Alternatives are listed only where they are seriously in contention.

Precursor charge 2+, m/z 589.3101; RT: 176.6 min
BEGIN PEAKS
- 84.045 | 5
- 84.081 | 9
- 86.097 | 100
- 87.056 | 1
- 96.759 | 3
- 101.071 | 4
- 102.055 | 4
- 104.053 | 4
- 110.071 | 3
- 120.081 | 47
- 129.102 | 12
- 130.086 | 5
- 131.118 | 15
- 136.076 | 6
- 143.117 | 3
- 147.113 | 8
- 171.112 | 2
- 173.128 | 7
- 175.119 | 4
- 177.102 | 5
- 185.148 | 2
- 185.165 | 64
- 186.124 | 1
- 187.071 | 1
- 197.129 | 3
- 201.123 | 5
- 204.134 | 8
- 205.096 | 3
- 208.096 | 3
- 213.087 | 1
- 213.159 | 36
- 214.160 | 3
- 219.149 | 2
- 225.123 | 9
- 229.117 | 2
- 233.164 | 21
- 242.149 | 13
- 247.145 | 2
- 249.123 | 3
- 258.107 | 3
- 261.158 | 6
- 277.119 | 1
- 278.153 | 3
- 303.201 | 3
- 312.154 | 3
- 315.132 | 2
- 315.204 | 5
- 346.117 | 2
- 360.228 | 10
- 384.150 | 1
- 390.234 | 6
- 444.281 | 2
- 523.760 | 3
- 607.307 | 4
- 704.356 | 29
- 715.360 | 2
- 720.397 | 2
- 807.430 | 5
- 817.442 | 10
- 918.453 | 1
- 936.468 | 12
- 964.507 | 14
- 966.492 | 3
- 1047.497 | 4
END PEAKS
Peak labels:
y1 +K	147.11
y2 +M	278.15
y5 +SEL	607.31
y6 +L	720.40
y7 +S	807.43
y8 +E	936.47
b2 +LQ	242.15
y1-H2O	129.10
y1-NH3	130.09
y8-H2O	918.45
y9-NH3	1047.50
y9-H2O++	523.76
b2-NH3	225.12
immonium E-H2O	84.05
immonium K-NH3	84.08
immonium L/I	86.10
immonium Q	101.07
immonium E	102.06
immonium M	104.05
Candidate: LQESLSELMK
Est. probability: 99%
Modifications: none
Calculated mass: 1176.6060 Da
Bond coverage: 6 of 9
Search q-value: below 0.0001
Measured neutral mass: 1176.606 Da
Stretches of unproven order: L1-Q2, S6-L8
Probably co-isolated: LVFLGEQSVGK, 2+, precursor 588.84. Ions: y2 204.13, b2 213.16, y3 303.20, b3 360.23, y4 390.23, y7 704.36, y8 817.44, y9 964.51

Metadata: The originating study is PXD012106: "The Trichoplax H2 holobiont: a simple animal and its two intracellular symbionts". Organism of origin: Trichoplax sp. H2. Sample conditions: material: whole animals. The sample was digested using trypsin. Acquisition: HCD on Q Exactive.